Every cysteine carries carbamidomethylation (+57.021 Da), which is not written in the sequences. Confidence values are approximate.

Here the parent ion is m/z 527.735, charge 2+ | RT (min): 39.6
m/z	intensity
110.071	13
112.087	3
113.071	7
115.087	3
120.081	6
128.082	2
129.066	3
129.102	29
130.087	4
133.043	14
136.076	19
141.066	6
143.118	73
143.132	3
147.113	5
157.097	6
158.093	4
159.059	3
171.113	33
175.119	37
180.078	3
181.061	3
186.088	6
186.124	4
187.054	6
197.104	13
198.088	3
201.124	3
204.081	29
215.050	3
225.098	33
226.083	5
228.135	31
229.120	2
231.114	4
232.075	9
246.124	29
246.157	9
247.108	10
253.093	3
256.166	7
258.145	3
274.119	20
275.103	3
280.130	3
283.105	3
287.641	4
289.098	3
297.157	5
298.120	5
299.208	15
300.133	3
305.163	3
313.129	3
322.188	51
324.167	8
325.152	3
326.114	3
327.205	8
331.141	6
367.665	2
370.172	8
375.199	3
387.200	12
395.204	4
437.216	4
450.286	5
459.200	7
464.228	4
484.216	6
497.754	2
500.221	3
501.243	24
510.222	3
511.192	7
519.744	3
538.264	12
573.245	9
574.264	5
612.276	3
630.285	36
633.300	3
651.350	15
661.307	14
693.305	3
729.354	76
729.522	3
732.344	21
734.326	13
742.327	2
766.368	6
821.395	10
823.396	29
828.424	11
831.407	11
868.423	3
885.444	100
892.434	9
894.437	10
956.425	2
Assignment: CAGDIYEAR, probability 99%
Modified residues: only the fixed ones
Monoisotopic mass: 1053.4549 Da
Backbone bonds with an ion: 8 of 8
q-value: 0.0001
Protein: SAM domain-containing protein (A0A8R2G9B1)
Residues: 417-425
Taxon: Bombyx mori
Neutral mass: 1053.455 Da
Marked peaks: R-NH3 immonium 112.087, a1 133.043, Y immonium 136.076, y1-NH3 158.093, y1 175.119, a2 204.081, b2 232.075, y2 246.157, b3 289.098, y3 375.199, y4 538.264, y5 651.350, y6 766.368, y7 823.396, y8 894.437
Likely also present: AVGVVENPDR (2+), giving b2 171.113, b3 228.135, b4 327.205, y3 387.200, y4 501.243, y5 630.285, y6 729.354, y7 828.424, y8 885.444

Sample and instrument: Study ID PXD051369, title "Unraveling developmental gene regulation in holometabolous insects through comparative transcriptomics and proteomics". Sample organism: Bombyx mori. Experimental condition: material: whole animal; time: egg, freshly laid (white); stage: egg. Enzymatic digestion was performed using trypsin. MS/MS on Orbitrap Exploris 480, fragmentation by HCD.